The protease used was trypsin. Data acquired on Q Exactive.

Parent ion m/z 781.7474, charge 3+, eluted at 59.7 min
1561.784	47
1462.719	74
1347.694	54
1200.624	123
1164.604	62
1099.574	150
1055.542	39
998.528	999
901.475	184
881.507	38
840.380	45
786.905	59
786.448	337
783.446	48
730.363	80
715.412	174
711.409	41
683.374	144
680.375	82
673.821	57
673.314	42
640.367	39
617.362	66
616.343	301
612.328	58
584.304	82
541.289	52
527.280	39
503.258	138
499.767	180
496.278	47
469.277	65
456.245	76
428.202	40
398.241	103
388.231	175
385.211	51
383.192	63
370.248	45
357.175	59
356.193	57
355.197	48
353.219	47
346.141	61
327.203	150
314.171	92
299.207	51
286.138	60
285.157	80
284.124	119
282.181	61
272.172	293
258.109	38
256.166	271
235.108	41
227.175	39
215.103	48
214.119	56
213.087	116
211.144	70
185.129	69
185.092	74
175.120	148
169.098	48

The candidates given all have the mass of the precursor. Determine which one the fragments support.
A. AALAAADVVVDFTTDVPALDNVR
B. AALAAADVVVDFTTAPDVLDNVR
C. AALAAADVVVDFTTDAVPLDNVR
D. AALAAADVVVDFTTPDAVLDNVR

The answer is D. Matched b and y ions: 18 for A, 19 for B, 18 for C and 21 for D.

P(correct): 99%
Fragment annotation: 175.120 y1+; 185.092 int. PD-CO; 185.129 int. AL; 213.087 int. PD; 214.119 int. NV; 215.103 int. DV; 256.166 b3+; 258.109 int. AAD; 284.124 int. PDA; 286.138 int. ADV; 299.207 a4+; 314.171 int. DVV; 327.203 b4+; 357.175 int. AADV; 370.248 a5+; 383.192 int. PDAV; 385.211 y7-NH3++; 388.231 y3+; 398.241 b5+; 469.277 b6+; 496.278 int. PDAVL; 499.767 y9++; 503.258 y4+; 541.289 y10-H2O++; 584.304 b7+; 616.343 y5+; 683.374 b8+; 715.412 y6+; 786.448 y7+; 881.507 b10+; 901.475 y8+; 998.528 y9+; 1099.574 y10+; 1200.624 y11+; 1347.694 y12+; 1462.719 y13+; 1561.784 y14+